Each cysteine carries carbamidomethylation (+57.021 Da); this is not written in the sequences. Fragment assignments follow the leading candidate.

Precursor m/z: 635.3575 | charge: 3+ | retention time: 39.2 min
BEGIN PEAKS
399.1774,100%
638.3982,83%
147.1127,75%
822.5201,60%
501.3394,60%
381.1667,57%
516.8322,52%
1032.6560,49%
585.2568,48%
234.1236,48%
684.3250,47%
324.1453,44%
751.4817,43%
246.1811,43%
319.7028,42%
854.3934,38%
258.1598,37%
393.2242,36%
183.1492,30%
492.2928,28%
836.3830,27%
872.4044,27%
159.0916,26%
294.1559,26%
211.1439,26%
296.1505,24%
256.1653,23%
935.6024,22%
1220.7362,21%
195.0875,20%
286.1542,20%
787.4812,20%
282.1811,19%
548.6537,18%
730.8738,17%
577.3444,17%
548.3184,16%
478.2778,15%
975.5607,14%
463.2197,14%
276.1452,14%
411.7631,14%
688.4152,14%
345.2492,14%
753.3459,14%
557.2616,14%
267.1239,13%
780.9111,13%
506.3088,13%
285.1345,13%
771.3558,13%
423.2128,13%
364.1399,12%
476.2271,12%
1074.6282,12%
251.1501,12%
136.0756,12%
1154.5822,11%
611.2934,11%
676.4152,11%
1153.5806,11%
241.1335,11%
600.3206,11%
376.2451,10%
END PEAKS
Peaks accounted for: 147.1127 = y1 +K; 246.1811 = y2 +V; 345.2492 = y3 +V; 501.3394 = y5 +GV; 638.3982 = y6 +H; 319.7028 = y6^2; 751.4817 = y7 +L; 376.2451 = y7^2; 822.5201 = y8 +A; 411.7631 = y8^2; 935.6024 = y9 +L; 1032.6560 = y10 +P; 516.8322 = y10^2; 1220.7362 = y12 +ST; 548.3184 = y15^3 +HWV; 399.1774 = b3 +NFH; 585.2568 = b4 +W; 684.3250 = b5 +V; 771.3558 = b6 +S; 872.4044 = b7 +T; 1153.5806 = b10 +PLA; 730.8738 = b13^2 +LHG; 381.1667 = b3-H2O; 753.3459 = b6-H2O; 854.3934 = b7-H2O; 476.2271 = b8-H2O^2; 234.1236 = a2; 557.2616 = a4; 183.1492 = internal-PL-CO; 195.0875 = internal-HG; 211.1439 = internal-PL; 251.1501 = internal-LH; 256.1653 = internal-GVV; 258.1598 = internal-WV-CO; 282.1811 = internal-PLA; 285.1345 = internal-FH; 286.1542 = internal-WV; 294.1559 = internal-HGV; 296.1505 = internal-HW-CO; 324.1453 = internal-HW; 393.2242 = internal-HGVV; 423.2128 = internal-HWV; 159.0916 = immonium W; 548.6537 = y15^3 13C; 1154.5822 = b10 13C
Best candidate: NFHWVSTPLALHGVVVK
ID confidence: 99%
Modifications: none | Intensity explained: 84% | Backbone bonds with an ion: 15 of 16 | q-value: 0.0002 | Neutral mass: 1903.051 Da | Stretches of unproven order: N1-F2

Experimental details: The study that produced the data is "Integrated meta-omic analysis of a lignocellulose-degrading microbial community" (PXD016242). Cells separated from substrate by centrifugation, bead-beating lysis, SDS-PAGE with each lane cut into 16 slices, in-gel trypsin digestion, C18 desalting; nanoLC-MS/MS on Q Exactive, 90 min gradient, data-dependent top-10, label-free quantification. Experimental condition: organism: SEM1b microbial consortium (Ruminiclostridium thermocellum, Coprothermobacter proteolyticus, Methanothermobacter thermautotrophicus and others); material: cells from culture; medium: spruce cellulose medium; time: 23 h. Proteins were subjected to digestion with trypsin. Acquired on Q Exactive with HCD.